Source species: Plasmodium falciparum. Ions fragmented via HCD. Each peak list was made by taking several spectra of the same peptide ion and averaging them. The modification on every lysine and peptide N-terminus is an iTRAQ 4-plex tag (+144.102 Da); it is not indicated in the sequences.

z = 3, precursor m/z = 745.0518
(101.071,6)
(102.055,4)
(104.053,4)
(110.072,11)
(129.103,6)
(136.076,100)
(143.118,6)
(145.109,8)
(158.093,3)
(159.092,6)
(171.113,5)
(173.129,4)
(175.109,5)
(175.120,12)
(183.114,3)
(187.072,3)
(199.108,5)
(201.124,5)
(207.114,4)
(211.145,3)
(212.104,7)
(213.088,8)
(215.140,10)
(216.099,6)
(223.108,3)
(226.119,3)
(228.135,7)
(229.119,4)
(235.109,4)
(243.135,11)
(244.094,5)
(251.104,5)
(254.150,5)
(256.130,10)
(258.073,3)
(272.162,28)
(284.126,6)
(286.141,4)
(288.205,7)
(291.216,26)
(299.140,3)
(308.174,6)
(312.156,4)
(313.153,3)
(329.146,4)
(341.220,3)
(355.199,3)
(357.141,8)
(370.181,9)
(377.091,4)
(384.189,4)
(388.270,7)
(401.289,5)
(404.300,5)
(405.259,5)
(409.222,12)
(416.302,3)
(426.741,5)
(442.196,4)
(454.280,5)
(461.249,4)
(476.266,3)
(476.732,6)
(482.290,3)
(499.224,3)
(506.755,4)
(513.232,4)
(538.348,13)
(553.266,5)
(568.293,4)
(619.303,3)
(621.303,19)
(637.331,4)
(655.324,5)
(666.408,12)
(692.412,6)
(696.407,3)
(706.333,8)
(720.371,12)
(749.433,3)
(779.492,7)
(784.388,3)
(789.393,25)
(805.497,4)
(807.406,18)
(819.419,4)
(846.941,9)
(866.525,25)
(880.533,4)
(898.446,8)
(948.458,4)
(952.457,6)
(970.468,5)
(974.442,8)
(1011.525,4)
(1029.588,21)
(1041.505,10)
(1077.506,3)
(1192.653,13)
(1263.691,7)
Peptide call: YTPDVSYAYYSIQHILR
Certainty: confident, 99%
Also possible: none in contention
Modifications: only the fixed ones; Monoisotopic mass: 2232.1337 Da; Matched intensity: 53%
Ions assigned:
imm(Q) 101.07
imm(H) 110.07
imm(Y) 136.08
intact tag 145.11
y1-NH3 158.09
internal TP-CO 171.11
internal SI-CO 173.13
y1 175.12
internal SI-H2O 183.11
internal TP 199.11
internal SI 201.12
internal YA-CO 207.11
internal PD 213.09
internal SY-CO 223.11
internal YA 235.11
internal SY 251.10
y2 288.21
b1 308.17
internal PDV 312.16
y3 401.29
b2 409.22
y4 538.35
b4 621.30
y5 666.41
b5 720.37
y6 779.49
b6-H2O 789.39
b6 807.41
y7 866.53
b7-H2O 952.46
b7 970.47
y8 1029.59
b8 1041.51
y9 1192.65
y10 1263.69